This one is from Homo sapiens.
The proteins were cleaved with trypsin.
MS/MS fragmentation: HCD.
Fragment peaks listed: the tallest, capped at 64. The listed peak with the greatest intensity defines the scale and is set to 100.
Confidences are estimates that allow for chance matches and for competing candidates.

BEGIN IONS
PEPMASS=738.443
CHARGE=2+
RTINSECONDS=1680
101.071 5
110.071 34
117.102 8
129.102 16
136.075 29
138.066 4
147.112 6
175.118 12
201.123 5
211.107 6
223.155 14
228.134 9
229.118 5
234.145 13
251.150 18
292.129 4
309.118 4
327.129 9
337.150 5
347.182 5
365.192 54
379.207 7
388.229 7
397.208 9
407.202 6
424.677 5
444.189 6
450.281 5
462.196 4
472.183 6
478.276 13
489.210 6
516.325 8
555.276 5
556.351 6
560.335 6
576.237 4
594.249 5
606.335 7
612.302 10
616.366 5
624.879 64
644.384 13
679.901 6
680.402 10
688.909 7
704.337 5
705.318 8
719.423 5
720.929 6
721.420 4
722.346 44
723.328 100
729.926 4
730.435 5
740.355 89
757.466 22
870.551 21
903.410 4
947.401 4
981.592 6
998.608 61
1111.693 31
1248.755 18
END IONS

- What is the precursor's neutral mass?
  The m/z less the proton mass (1.00728), all multiplied by 2, is 1474.871 Da.

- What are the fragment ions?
  * 101.071 = immonium Q
* 110.071 = immonium H
* 175.118 = y1
* 211.107 = b2-NH3
* 223.155 = HI-CO internal
* 228.134 = b2
* 251.150 = HI internal
* 347.182 = b3-H2O
* 365.192 = b3
* 379.207 = QHI internal
* 388.229 = y3
* 450.281 = a4
* 478.276 = b4
* 516.325 = y4
* 556.351 = y9++
* 606.335 = b5
* 616.366 = y10-NH3++
* 624.879 = y10++
* 644.384 = y5
* 688.909 = y11++
* 719.423 = b6
* 729.926 = p-NH3++
* 757.466 = y6
* 870.551 = y7
* 998.608 = y8
* 1111.693 = y9
* 1248.755 = y10

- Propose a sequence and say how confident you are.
  VQHIQLLQKNVR
Posterior probability: 99%

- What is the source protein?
  Fibrinogen alpha chain (FGA, P02671), residues 149 to 160.

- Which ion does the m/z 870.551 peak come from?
  The peak at m/z 870.551 belongs to y7, i.e. the last 7 residues (LLQKNVR), charge 1+.

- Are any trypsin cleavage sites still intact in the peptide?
  The peptide has 1, after K9.